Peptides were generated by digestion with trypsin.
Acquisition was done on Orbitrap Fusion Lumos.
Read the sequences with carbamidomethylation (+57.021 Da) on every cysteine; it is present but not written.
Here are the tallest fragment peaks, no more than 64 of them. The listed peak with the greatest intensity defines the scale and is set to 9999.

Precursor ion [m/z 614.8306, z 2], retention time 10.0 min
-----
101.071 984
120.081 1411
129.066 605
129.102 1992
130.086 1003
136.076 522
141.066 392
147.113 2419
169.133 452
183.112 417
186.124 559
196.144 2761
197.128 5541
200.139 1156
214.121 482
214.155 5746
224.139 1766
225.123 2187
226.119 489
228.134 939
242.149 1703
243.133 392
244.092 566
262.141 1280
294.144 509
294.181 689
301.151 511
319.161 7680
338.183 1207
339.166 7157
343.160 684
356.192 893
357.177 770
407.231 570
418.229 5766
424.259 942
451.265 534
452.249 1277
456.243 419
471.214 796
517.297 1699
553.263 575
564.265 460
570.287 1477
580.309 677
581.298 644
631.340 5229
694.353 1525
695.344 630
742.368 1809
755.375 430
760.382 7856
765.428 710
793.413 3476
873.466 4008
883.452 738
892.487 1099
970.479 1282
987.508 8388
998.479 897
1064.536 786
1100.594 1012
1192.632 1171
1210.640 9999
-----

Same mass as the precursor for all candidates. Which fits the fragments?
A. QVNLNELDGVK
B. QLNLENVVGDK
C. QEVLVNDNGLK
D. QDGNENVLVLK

B - QLNLENVVGDK. Matched fragment ions of the b and y series: 4 for A, 12 for B, 3 for C and 3 for D.

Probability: 99%
Assignments: 101.07 (a1), 129.10 (y1-H2O), 130.09 (y1-NH3), 147.11 (y1), 200.14 (LN-CO internal), 214.16 (a2), 224.14 (b2-H2O), 225.12 (b2-NH3), 228.13 (LN internal), 242.15 (b2), 243.13 (LE internal), 244.09 (EN internal), 262.14 (y2), 301.15 (y3-H2O), 319.16 (y3), 338.18 (b3-H2O), 339.17 (b3-NH3), 343.16 (ENV internal), 356.19 (b3), 357.18 (NLE internal), 418.23 (y4), 451.27 (b4-H2O), 452.25 (b4-NH3), 456.24 (LENV internal), 517.30 (y5), 580.31 (b5-H2O), 581.30 (b5-NH3), 631.34 (y6), 694.35 (b6-H2O), 742.37 (y7-H2O), 760.38 (y7), 793.41 (b7-H2O), 873.47 (y8), 892.49 (b8-H2O), 970.48 (y9-NH3), 987.51 (y9), 1064.54 (b10-H2O), 1100.59 (y10)